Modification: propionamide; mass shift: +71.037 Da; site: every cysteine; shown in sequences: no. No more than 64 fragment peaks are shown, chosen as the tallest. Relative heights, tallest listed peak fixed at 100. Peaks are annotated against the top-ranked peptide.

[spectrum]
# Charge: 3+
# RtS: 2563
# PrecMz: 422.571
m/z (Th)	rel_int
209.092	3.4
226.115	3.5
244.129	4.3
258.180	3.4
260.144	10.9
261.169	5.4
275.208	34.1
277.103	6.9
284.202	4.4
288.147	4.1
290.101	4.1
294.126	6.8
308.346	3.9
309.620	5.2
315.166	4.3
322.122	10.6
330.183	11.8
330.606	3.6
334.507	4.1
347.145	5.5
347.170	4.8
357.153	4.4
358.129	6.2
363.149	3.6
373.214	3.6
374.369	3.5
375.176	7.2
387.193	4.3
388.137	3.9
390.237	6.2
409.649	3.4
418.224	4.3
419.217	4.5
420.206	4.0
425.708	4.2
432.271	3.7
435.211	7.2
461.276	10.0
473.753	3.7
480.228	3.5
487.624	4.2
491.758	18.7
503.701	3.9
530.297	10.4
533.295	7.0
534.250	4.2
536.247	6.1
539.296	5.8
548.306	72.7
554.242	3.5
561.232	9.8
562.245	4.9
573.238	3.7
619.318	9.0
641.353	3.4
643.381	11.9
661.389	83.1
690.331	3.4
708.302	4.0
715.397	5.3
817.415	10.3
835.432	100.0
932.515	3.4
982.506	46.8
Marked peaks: y2 275.208, y3 390.237, y4 461.276, y5 548.306, y6 661.389, y7 835.432, y7(2+) 418.224, y8 982.506, y8(2+) 491.758, b3 284.202, y2-NH3 258.180, y3-NH3 373.214, y5-H2O 530.297, y6-H2O 643.381, y7-H2O 817.415, y9-H2O(2+) 539.296, DK internal 244.129, ADK internal 315.166, FC internal 322.122, IFC internal 435.211
Best match: AVIFCLSADKK
Confidence: very high
Formula: C57H96N14O16S
Monoisotopic mass: 1264.6849 Da
Backbone bonds with an ion: 7 of 10
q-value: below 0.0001
Source protein: Destrin (DSTN, P60981)
Precursor neutral mass: 1264.691 Da

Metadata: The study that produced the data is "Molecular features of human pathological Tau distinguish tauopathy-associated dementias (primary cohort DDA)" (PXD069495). Organism of origin: Homo sapiens. Sample conditions: material: cerebral cortex; clinical group: chronic traumatic encephalopathy; extract: sarkosyl-insoluble fraction. Protease used: trypsin. The instrument in this experiment was timsTOF Pro.